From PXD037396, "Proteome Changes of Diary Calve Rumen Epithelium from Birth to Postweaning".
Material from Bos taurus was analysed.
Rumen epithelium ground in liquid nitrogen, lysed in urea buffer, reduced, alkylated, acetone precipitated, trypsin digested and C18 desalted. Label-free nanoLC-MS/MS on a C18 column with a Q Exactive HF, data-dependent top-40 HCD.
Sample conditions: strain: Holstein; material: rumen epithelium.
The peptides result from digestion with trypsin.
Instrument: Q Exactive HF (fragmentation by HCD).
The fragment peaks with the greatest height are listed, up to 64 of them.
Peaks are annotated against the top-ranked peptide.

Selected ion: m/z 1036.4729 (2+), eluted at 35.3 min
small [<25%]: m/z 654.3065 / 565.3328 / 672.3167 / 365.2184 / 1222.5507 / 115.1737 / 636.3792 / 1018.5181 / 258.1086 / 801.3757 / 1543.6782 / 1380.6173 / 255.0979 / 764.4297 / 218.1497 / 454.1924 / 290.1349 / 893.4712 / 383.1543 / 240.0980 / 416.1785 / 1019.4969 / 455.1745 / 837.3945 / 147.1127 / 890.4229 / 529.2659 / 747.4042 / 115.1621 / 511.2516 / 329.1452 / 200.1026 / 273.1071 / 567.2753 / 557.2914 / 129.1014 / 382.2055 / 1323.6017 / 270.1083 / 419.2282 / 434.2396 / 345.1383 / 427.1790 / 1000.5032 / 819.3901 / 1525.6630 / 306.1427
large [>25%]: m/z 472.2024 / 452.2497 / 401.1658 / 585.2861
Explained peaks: 837.3945 (y6), 1222.5507 (y10), 1323.6017 (y11 +T), 1380.6173 (y12 +G), 1543.6782 (y13 +Y), 416.1785 (b4), 529.2659 (b5 +I), 819.3901 (y6-H2O), 1525.6630 (y13-H2O), 270.1083 (b3-H2O), 511.2516 (b5-H2O)
Top hit: ASEQIYGTPSSNPYEC[Carbamidomethyl]LR
P(correct): 90%
Calculated mass: 2070.9317 Da; Intensity explained: 9%; Backbone bonds with an ion: 6 of 17; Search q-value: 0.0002; From protein: Dynactin subunit 1 (DCTN1, A0A3Q1LJA4); Residues: 911-928; Observed mass: 2070.931 Da; Residues the ladder does not order: A1-Q4, P9-N12, P13-R18